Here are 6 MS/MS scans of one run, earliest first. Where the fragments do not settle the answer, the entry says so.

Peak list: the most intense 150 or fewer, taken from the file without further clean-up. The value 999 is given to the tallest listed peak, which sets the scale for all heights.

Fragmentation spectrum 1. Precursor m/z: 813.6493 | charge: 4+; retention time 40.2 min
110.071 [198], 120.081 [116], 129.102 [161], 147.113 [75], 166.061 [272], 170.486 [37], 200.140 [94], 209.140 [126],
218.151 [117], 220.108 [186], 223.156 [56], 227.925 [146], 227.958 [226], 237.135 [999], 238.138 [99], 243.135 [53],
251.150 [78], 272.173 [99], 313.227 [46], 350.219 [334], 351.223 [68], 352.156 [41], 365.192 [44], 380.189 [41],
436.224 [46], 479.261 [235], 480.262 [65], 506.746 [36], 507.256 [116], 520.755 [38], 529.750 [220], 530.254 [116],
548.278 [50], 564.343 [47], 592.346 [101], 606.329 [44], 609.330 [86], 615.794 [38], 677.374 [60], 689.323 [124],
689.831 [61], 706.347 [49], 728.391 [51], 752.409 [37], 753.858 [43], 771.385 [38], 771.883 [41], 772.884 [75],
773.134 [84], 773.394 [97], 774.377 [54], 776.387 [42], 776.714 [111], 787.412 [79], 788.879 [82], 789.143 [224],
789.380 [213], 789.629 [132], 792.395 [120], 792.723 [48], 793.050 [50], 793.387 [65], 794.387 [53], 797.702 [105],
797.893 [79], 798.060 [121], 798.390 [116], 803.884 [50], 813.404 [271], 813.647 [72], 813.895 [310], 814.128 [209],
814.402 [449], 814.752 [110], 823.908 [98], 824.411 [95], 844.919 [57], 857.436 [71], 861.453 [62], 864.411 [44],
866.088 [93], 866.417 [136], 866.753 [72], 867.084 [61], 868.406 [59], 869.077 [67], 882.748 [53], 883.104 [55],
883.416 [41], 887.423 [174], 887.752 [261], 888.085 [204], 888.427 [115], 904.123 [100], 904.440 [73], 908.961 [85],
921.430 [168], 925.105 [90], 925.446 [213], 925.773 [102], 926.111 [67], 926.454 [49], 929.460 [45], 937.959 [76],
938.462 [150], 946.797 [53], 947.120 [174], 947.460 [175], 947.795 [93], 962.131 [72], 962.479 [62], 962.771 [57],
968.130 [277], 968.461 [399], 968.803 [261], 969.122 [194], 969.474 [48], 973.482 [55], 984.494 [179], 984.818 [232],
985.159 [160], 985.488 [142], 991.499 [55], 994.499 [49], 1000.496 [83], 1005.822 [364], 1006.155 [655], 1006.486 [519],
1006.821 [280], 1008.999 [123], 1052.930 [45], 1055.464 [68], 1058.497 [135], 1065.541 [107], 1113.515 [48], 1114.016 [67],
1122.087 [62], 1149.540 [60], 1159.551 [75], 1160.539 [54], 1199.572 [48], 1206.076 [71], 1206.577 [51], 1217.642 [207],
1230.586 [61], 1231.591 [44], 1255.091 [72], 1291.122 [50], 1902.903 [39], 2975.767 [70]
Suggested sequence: unknown
Neutral mass: 3250.568 Da

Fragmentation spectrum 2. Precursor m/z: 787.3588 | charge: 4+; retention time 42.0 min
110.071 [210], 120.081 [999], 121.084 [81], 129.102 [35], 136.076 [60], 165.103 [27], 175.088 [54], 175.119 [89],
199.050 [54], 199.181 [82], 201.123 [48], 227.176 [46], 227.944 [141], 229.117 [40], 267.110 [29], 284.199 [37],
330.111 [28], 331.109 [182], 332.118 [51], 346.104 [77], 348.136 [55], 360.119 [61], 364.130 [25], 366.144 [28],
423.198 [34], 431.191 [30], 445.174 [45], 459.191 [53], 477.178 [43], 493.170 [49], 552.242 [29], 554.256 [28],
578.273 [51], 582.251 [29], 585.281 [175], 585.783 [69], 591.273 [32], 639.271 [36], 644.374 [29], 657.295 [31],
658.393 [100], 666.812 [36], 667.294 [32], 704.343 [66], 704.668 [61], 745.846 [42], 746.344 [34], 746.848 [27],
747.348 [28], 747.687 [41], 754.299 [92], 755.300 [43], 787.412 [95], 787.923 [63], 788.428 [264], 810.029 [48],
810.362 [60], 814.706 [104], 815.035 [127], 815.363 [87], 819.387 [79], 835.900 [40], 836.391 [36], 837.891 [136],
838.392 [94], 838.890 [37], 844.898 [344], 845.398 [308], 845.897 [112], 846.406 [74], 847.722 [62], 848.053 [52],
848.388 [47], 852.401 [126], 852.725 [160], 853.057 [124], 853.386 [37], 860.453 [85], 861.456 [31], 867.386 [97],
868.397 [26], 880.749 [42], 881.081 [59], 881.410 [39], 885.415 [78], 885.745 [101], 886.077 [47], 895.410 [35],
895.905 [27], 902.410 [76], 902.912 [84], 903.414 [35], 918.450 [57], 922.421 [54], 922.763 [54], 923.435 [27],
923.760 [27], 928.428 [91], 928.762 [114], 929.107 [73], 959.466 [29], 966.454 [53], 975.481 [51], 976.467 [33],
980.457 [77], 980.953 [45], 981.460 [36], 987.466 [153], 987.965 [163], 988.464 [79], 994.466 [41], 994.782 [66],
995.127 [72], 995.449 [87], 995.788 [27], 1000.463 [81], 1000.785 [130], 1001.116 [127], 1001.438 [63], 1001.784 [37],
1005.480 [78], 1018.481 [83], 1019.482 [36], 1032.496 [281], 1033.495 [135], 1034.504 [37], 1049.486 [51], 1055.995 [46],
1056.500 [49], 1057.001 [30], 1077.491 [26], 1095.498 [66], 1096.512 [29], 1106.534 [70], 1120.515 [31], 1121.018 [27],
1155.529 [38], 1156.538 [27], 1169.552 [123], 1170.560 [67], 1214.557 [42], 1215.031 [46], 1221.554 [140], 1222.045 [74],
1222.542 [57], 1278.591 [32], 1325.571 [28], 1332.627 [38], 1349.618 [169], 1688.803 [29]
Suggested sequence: FWEEISDEHGIDPTGTYHGDSDLQLER (0.75); other (0.25)
Neutral mass: 3145.406 Da
Marked peaks: H immonium = 110.071, F immonium = 120.081, F immonium M+1 = 121.084, Y immonium = 136.076, y1 = 175.119, internal IS = 201.123, internal ID = 229.117, internal EH = 267.110, internal HGID = 423.198, internal WEE = 445.174, y10^2+ = 585.281, y10^2+ M+1 = 585.783, y5 = 658.393, y11^2+ = 666.812, y19^3+ = 704.343, y13^2+ = 745.846, y13^2+ M+1 = 746.344, y13^2+ M+2 = 746.848, y13^2+ M+3 = 747.348, y22^3+ = 814.706, y22^3+ M+1 = 815.035, y22^3+ M+2 = 815.363, y15-H2O^2+ = 835.900, y15-NH3^2+ = 836.391, y15^2+ = 844.898, y15^2+ M+1 = 845.398, y15^2+ M+2 = 845.897, y15^2+ M+3 = 846.406, y23^3+ = 852.401, y7 = 860.453, y7 M+1 = 861.456, y24^3+ = 895.410, y16^2+ = 902.410, y16^2+ M+1 = 902.912, y16^2+ M+2 = 903.414, y8 = 975.481, y18^2+ = 987.466, y18^2+ M+1 = 987.965, y18^2+ M+2 = 988.464, y26^3+ = 1000.463, y9 = 1032.496, y9 M+1 = 1033.495, y9 M+2 = 1034.504, y19^2+ = 1055.995, y19^2+ M+1 = 1056.500, y19^2+ M+2 = 1057.001, y20^2+ = 1120.515, y20^2+ M+1 = 1121.018, y10 = 1169.552, y10 M+1 = 1170.560, y22^2+ = 1221.554, y22^2+ M+1 = 1222.045, y22^2+ M+2 = 1222.542, b11-H2O = 1325.571, y11 = 1332.627, y15 = 1688.803

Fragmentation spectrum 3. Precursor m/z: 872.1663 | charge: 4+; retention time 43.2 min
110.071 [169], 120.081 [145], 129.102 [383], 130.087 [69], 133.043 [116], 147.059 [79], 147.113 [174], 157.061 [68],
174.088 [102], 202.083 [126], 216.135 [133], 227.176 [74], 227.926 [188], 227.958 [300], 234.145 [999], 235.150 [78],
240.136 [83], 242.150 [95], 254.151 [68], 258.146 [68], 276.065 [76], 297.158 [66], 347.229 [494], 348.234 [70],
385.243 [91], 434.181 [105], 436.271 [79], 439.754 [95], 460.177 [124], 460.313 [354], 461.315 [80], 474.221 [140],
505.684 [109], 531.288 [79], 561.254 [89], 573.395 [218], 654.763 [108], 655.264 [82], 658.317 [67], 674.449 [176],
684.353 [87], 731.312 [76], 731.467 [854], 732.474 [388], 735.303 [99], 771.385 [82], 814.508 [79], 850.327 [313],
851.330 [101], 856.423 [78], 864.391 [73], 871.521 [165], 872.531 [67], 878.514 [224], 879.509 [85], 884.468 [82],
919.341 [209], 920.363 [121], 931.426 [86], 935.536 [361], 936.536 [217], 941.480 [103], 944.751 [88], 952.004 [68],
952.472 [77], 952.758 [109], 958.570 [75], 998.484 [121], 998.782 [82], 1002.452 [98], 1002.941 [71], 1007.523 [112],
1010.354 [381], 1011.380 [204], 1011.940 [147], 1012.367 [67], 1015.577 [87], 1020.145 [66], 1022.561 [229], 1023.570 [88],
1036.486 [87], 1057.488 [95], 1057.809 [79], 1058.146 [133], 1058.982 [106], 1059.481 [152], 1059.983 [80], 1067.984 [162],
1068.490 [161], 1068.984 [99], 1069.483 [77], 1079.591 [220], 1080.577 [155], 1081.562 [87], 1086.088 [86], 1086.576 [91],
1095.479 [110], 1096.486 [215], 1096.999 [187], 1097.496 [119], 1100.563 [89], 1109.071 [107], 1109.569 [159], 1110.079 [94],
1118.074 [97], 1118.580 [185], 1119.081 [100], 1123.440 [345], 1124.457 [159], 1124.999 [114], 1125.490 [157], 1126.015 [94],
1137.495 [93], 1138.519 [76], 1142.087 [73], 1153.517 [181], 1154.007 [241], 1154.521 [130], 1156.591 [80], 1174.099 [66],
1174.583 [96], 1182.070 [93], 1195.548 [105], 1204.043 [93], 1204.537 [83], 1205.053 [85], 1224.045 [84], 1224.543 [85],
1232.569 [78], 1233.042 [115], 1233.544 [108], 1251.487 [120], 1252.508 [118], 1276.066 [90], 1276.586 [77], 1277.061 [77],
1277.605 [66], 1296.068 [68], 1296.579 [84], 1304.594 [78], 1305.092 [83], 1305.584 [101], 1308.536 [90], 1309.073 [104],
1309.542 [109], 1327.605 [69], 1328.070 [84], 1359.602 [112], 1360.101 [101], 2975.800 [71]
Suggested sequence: KESESC[+71.0371]DC[+57.0215]LQGFQLTHSLGGGTGSGM[+15.9949]GTLLISK (0.75); other (0.25)
Neutral mass: 3484.636 Da
Marked peaks: H immonium = 110.071, F immonium = 120.081, y1-H2O = 129.102, y1-NH3 = 130.087, C(cam) immonium = 133.043, y1 = 147.113, internal GSG = 202.083, y2-H2O = 216.135, internal LL = 227.176, y2 = 234.145, y2 M+1 = 235.150, b2-H2O = 240.136, internal LQ = 242.150, b2 = 258.146, internal DC[+57.0215] = 276.065, y3 = 347.229, y3 M+1 = 348.234, internal GTLL = 385.243, y8^2+ = 439.754, y4 = 460.313, y4 M+1 = 461.315, b4 = 474.221, b8^2+ = 505.684, y11-H2O^2+ = 531.288, b5 = 561.254, y5 = 573.395, b11^2+ = 654.763, b11^2+ M+1 = 655.264, y6 = 674.449, y7 = 731.467, y7 M+1 = 732.474, b6 = 735.303, y8-CH4SO = 814.508, b7 = 850.327, b7 M+1 = 851.330, y9-CH4SO = 871.521, y9-CH4SO M+1 = 872.531, y8 = 878.514, y9 = 935.536, y9 M+1 = 936.536, y20^2+ = 952.004, b17-H2O^2+ = 1002.452, b17-NH3^2+ = 1002.941, y21-NH3^2+ = 1007.523, b8 = 1010.354, y11-CH4SO = 1015.577, y10 = 1022.561, y10 M+1 = 1023.570, b18-H2O^2+ = 1058.982, b18-NH3^2+ = 1059.481, b18-NH3^2+ M+1 = 1059.983, b18^2+ = 1067.984, b18^2+ M+1 = 1068.490, b18^2+ M+2 = 1068.984, b18^2+ M+3 = 1069.483, y11 = 1079.591, y22-H2O^2+ = 1080.577, b19^2+ = 1096.486, y23-H2O^2+ = 1109.071, y23-NH3^2+ = 1109.569, y23-NH3^2+ M+1 = 1110.079, y23^2+ = 1118.074, y23^2+ M+1 = 1118.580, y23^2+ M+2 = 1119.081, b9 = 1123.440, b20^2+ = 1124.999, b21^2+ = 1153.517, b22-NH3^2+ = 1195.548, b22^2+ = 1204.043, b22^2+ M+1 = 1204.537, b23-NH3^2+ = 1224.045, b23-NH3^2+ M+1 = 1224.543, b23^2+ = 1232.569, b10 = 1251.487, b24^2+ = 1276.066, b25-NH3^2+ = 1296.068, b25-NH3^2+ M+1 = 1296.579, b25^2+ = 1304.594, b25^2+ M+1 = 1305.092, b25^2+ M+2 = 1305.584, b11 = 1308.536, b11 M+1 = 1309.542

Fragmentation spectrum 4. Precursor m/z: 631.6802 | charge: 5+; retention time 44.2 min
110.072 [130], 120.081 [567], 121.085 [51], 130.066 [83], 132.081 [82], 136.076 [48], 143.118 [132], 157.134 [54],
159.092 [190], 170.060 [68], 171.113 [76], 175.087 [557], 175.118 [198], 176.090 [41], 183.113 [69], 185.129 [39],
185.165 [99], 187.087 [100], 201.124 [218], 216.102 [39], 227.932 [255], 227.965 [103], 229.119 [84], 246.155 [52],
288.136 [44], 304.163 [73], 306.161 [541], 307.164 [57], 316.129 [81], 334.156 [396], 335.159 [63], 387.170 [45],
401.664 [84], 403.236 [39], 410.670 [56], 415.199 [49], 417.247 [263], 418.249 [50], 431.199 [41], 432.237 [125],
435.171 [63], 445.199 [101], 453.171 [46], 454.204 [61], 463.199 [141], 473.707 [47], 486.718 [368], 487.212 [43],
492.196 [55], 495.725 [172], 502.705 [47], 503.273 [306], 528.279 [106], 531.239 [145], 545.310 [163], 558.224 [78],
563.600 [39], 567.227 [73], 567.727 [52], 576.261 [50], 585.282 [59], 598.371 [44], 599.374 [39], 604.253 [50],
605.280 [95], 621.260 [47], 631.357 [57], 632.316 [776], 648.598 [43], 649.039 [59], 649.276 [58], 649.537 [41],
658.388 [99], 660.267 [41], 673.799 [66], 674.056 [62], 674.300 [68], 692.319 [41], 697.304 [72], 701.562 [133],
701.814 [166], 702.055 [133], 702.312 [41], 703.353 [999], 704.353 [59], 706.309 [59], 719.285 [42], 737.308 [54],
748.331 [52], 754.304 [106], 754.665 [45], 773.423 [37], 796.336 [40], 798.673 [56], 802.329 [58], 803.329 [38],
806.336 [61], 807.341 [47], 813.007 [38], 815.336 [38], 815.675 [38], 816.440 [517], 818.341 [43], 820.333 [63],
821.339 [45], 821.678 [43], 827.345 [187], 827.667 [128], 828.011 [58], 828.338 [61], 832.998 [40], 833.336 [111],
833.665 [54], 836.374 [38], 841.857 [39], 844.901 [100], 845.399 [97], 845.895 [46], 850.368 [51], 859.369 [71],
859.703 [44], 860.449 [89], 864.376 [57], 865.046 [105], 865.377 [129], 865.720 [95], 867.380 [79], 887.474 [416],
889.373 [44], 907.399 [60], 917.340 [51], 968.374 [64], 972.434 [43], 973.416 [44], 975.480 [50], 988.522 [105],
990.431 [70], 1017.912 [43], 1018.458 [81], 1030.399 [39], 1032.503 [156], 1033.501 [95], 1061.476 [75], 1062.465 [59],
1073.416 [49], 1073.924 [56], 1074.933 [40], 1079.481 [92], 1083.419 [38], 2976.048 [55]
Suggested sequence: FWEVISDEHGIDPTGTYHGDSDLQLER with a calcium ion in place of two protons (+37.947 Da) (unlocalised) (0.90)
Neutral mass: 3153.365 Da
Marked peaks: H immonium = 110.072, F immonium = 120.081, F immonium M+1 = 121.085, Y immonium = 136.076, W immonium = 159.092, y1 = 175.118, y2 = 304.163, a2 = 306.161, a2 M+1 = 307.164, b2 = 334.156, b2 M+1 = 335.159, internal WEV = 415.199, y3 = 417.247, y3 M+1 = 418.249, b3 = 463.199, y4-NH3 = 528.279, y4 = 545.310, y15^3+ = 563.600, y10^2+ = 585.282, y5 = 658.388, y6 = 773.423, y22^3+ = 827.345, b22^3+ = 832.998, b22^3+ M+1 = 833.336, b22^3+ M+2 = 833.665, y15-NH3^2+ = 836.374, y15^2+ = 844.901, y15^2+ M+1 = 845.399, y15^2+ M+2 = 845.895, y7 = 860.449, y23^3+ = 865.046, y23^3+ M+1 = 865.377, y8 = 975.480, y9 = 1032.503, y9 M+1 = 1033.501

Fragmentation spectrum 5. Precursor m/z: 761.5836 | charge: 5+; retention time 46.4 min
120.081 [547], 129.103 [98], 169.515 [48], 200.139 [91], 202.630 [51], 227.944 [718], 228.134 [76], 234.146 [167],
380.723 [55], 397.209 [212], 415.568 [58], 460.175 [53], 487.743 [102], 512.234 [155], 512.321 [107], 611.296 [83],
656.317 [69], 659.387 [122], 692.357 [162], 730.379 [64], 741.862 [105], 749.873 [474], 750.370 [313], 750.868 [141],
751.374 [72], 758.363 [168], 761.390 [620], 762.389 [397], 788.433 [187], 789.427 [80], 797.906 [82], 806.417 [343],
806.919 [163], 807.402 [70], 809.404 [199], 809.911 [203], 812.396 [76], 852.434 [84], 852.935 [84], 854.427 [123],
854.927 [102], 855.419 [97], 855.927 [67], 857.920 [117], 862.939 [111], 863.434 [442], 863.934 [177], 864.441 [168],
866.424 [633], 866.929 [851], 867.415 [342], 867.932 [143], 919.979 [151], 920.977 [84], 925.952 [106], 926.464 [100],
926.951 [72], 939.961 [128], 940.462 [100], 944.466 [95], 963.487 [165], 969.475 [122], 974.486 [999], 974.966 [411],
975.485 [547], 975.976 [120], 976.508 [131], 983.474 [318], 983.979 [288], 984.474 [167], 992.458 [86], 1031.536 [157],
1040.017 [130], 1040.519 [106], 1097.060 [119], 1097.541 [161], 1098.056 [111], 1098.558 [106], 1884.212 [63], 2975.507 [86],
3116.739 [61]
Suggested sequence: LRELFEADPERFNNFSLNLN[+0.9840]TNHGHILVDYSK (0.50); LRELFEADPERFNNFSLN[+0.9840]LNTNHGHILVDYSK (0.45)
Neutral mass: 3802.882 Da
Marked peaks, taking the likeliest candidate: F immonium = 120.081, y1-H2O = 129.103, internal LN-CO = 200.139, internal LN = 228.134, y2 = 234.146, y3 = 397.209, b8^2+ = 487.743, y4 = 512.234, b4 = 512.321, y5 = 611.296, b5 = 659.387, y12^2+ = 692.357, y13^2+ = 749.873, y13^2+ M+1 = 750.370, y13^2+ M+2 = 750.868, y13^2+ M+3 = 751.374, internal PERFNN = 758.363, b6 = 788.433, y14-NH3^2+ = 797.906, y14^2+ = 806.417, y14^2+ M+1 = 806.919, b13^2+ = 809.404, b13^2+ M+1 = 809.911, y15-H2O^2+ = 854.427, y15-H2O^2+ M+1 = 854.927, b14-NH3^2+ = 857.920, y15^2+ = 863.434, y15^2+ M+1 = 863.934, y15^2+ M+2 = 864.441, b14^2+ = 866.424, b14^2+ M+1 = 866.929, y16^2+ = 919.979, b15^2+ = 939.961, b15^2+ M+1 = 940.462, y17^2+ = 963.487, b8 = 974.486, b16-NH3^2+ = 974.966, b8 M+1 = 975.485, b16^2+ = 983.474, b16^2+ M+1 = 983.979, b16^2+ M+2 = 984.474, y9 = 1031.536, b17^2+ = 1040.017, b17^2+ M+1 = 1040.519, b18^2+ = 1097.060

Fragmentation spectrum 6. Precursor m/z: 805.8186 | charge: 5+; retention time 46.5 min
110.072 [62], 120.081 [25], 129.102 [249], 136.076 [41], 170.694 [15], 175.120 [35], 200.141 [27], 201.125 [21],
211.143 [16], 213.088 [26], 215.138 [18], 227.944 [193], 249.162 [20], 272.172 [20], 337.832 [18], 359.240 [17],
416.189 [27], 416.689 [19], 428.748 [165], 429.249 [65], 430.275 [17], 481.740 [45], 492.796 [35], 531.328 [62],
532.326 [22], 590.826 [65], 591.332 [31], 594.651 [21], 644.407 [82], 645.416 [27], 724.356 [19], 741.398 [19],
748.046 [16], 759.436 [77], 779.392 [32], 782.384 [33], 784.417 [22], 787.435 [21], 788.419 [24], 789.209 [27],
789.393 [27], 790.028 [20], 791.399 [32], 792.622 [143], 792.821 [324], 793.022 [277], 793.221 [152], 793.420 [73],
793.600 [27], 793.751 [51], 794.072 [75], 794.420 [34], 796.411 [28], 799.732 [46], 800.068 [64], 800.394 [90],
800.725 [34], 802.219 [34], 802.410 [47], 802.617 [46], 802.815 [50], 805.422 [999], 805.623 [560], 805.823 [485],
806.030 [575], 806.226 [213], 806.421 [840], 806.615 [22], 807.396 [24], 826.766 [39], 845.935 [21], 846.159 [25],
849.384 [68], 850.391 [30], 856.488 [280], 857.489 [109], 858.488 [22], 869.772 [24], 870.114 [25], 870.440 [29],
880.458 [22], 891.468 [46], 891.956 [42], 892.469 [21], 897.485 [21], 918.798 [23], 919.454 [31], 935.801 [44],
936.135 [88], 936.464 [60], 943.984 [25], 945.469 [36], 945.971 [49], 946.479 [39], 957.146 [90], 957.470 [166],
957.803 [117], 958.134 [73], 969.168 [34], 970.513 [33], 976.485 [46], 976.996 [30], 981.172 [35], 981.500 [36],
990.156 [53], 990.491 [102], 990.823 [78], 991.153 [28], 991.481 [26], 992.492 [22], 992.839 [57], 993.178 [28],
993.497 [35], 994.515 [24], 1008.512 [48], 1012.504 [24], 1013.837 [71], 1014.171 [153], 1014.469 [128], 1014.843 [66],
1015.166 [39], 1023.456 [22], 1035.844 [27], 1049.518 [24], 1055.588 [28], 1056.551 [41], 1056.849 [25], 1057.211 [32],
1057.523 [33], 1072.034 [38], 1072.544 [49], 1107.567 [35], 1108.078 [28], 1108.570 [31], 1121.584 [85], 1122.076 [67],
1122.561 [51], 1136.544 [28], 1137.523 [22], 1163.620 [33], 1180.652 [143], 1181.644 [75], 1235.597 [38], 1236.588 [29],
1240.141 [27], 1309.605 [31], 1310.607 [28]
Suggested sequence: IYEEEVRELREQLAQQQVHVEM[+15.9949]DVAKPDLTAALR via the M+2 peak (0.70); IYEEEVRELREQLAQQ[+0.9840]QVHVEM[+15.9949]DVAKPDLTAALR via the M+1 peak (0.15); IYEEEVRELREQ[+0.9840]LAQQQVHVEM[+15.9949]DVAKPDLTAALR via the M+1 peak (0.05)
Source protein: Glial fibrillary acidic protein (Gfap, P03995)
Protein positions: 200-233
Neutral mass: 4024.057 Da (M+2 peak)
Marked peaks, taking the likeliest candidate: H immonium = 110.072, Y immonium = 136.076, y1 = 175.120, a2 = 249.162, y3 = 359.240, y8^2+ = 428.748, y8^2+ M+1 = 429.249, y4 = 430.275, y9^2+ = 492.796, y5 = 531.328, y5 M+1 = 532.326, y16^3+ = 594.651, y6 = 644.407, y6 M+1 = 645.416, b18^3+ = 748.046, y7 = 759.436, precursor-CH4SO^5+ = 792.622, precursor-CH4SO^5+ M+1 = 792.821, precursor-CH4SO^5+ M+2 = 793.022, precursor-CH4SO^5+ M+3 = 793.221, precursor^5+ = 805.422, precursor^5+ M+1 = 805.623, precursor^5+ M+2 = 805.823, precursor^5+ M+3 = 806.030, b20^3+ = 826.766, y8 = 856.488, y8 M+1 = 857.489, y8 M+2 = 858.488, b21^3+ = 869.772, b21^3+ M+1 = 870.114, y16^2+ = 891.468, b22^3+ = 918.798, b7 = 919.454, b15^2+ = 943.984, b23^3+ = 957.146, b24^3+ = 990.156, b24^3+ M+1 = 990.491, b24^3+ M+2 = 990.823, b24^3+ M+3 = 991.153, b25^3+ = 1013.837, b25^3+ M+1 = 1014.171, b26^3+ = 1056.551, b17^2+ = 1072.034, b17^2+ M+1 = 1072.544, b18^2+ = 1121.584, b18^2+ M+1 = 1122.076, y30^3+ = 1163.620

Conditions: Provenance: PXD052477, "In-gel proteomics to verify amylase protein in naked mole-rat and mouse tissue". Organisms in this study: Mus musculus and Heterocephalus glaber. Sample conditions: extract: in-gel tryptic digest. Digestion protease: trypsin. The instrument was Orbitrap Exploris 480, and the fragmentation method was HCD.